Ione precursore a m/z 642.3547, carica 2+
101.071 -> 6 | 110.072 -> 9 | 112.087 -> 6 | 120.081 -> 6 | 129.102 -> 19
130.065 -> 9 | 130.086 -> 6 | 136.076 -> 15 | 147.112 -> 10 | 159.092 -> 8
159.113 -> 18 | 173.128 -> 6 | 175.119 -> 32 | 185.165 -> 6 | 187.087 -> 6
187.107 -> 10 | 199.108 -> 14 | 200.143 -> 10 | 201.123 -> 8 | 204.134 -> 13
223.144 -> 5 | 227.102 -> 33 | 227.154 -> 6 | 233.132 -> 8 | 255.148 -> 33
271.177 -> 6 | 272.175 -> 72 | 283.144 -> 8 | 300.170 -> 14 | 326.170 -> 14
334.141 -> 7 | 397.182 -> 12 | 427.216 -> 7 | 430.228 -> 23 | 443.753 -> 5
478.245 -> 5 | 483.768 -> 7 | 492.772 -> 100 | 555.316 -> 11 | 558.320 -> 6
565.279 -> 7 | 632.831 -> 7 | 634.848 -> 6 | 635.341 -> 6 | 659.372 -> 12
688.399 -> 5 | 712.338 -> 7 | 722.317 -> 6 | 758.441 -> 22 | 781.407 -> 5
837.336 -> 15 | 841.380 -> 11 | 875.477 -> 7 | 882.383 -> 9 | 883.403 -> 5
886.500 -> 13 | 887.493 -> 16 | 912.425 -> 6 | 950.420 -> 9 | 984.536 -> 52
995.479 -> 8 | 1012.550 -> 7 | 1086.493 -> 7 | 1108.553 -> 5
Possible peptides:
#1 WLPEVTKPEGK (99%)
Mods: none; Formula: C60H94N14O17; Monoisotopic mass: 1282.6921 Da; Precursor mass error: +2.1 ppm; Source protein: Histone-binding protein RBBP7 (RBBP7, Q16576); Location: 48-58; Species: Homo sapiens; Observed mass: 1282.695 Da
Marked peaks:
492.772  y9^2
272.175  a2
984.536  y9
227.102  int PE
430.228  y4
758.441  y7
129.102  y1-H2O
300.170  b2
326.170  int PEV
199.108  int PE-CO
204.134  y2
659.372  y6
555.316  int PEVTK
147.112  y1
187.107  y2-NH3
159.092  W immonium
201.123  int VT
427.216  int PEVT
483.768  y9-H2O^2
173.128  int VT-CO
558.320  y5
130.086  y1-NH3

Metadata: organism=Homo sapiens. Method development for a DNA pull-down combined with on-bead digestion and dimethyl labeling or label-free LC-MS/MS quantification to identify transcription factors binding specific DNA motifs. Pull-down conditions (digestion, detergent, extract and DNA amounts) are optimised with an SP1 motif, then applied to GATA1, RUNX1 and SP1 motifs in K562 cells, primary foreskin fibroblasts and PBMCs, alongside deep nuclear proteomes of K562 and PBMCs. Sample conditions: material: peripheral blood mononuclear cell nuclear extract; treatment: none (nuclear proteome); extract: nuclear extract, FASP digest; method: label-free, SAX fractionation; fraction: SAX pH 11. Tandem mass spectra were obtained by HCD.